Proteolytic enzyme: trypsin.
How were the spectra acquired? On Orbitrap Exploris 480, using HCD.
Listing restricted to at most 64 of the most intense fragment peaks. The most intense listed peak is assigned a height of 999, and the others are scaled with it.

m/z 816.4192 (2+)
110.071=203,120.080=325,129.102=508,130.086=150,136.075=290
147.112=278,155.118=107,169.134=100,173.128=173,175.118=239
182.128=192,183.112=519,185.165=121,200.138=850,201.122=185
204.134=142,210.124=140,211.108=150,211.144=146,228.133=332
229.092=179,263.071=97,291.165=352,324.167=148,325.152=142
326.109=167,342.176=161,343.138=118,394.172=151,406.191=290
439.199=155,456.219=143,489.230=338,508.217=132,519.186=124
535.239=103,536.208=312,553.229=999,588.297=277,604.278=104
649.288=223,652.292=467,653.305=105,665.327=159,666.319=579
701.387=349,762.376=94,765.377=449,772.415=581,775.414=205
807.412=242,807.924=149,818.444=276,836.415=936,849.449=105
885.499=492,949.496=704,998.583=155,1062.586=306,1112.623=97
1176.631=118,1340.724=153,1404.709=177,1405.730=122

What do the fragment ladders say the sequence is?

The neutral mass is 1630.824 Da for the 2+ precursor at m/z 816.4192.

Take water plus a proton (19.018) as the start and read the y series from the C-terminus:
y1 147.112: +128.094 = K
y2 204.134: +57.022 = G
y3 291.165: +87.031 = S
y4 406.191: +115.026 = D
y5 553.229: +147.038 = M(+15.99)
y6 652.292: +99.063 = V
y7 765.377: +113.085 = L/I
y8 836.415: +71.038 = A
y9 949.496: +113.081 = L/I
y10 1062.586: +113.090 = L/I
y11 1176.631: +114.045 = N
y13 1404.709: +228.078 = a gap consistent with M + P, or N + N
Subtract the last y ion from the whole peptide (MH+): 227.12 = a gap consistent with A + R, or L/I + N, or Q + V

Stepping through the b ions from the N-terminus, beginning from a proton (1.007):
b2 228.133: +227.126 = a gap consistent with A + R, or L/I + N, or Q + V
b3 342.176: +114.043 = N
b4 456.219: +114.043 = N

These singly charged ions give only part of the sequence: [gap 227.126]NNNLLALVM[Oxidation]DSGK. L is written for L/I.

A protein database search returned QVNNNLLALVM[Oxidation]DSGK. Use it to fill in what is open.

- QV: calculated 227.127, observed 227.126
Calculated mass 1630.835 Da; observed 1630.824 Da.

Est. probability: 99%
Peak annotations: 129.102 y1-H2O | 130.086 y1-NH3 | 147.112 y1 | 200.138 a2 | 204.134 y2 | 210.124 b2-H2O | 211.108 b2-NH3 | 228.133 b2 | 229.092 int NN | 263.071 int M[Oxidation]D | 291.165 y3 | 324.167 b3-H2O | 325.152 b3-NH3 | 342.176 b3 | 406.191 y4 | 456.219 b4 | 489.230 y5-CH4SO | 553.229 y5 | 588.297 y6-CH4SO | 652.292 y6 | 665.327 b6-H2O | 666.319 b6-NH3 | 765.377 y7 | 772.415 y8-CH4SO | 807.412 precursor-H2O++ | 836.415 y8 | 849.449 b8-H2O | 885.499 y9-CH4SO | 949.496 y9 | 998.583 y10-CH4SO | 1062.586 y10 | 1112.623 y11-CH4SO | 1176.631 y11 | 1404.709 y13